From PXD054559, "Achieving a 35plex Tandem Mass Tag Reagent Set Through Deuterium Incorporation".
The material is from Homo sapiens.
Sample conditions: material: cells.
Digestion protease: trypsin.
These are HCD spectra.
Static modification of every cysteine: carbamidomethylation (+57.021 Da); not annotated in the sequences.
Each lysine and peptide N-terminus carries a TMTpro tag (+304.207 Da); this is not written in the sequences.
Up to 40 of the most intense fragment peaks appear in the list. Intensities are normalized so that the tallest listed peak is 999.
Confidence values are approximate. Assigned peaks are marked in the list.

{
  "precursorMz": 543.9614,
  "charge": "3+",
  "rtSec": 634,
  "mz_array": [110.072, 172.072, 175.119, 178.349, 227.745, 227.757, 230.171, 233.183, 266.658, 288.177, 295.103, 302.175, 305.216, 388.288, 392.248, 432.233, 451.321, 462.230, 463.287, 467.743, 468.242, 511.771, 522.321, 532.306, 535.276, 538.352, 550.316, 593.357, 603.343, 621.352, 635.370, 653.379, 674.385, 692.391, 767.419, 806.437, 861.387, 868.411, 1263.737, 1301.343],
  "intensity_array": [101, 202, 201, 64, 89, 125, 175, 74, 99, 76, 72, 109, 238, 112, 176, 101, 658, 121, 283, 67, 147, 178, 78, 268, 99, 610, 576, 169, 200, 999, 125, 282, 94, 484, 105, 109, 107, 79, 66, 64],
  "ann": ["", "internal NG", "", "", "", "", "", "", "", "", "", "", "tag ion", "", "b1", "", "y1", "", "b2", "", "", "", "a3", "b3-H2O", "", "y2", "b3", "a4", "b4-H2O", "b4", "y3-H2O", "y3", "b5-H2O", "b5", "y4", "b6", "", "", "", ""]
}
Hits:
1. SASAANGNDSK - 0.99
Modifications: only the fixed ones; Formula: C54[13C]14H114N16[15N]4O25; Theoretical neutral mass: 1628.8615 Da; Precursor neutral mass: 1628.862 Da; Peptide ends: one end was not made by the enzyme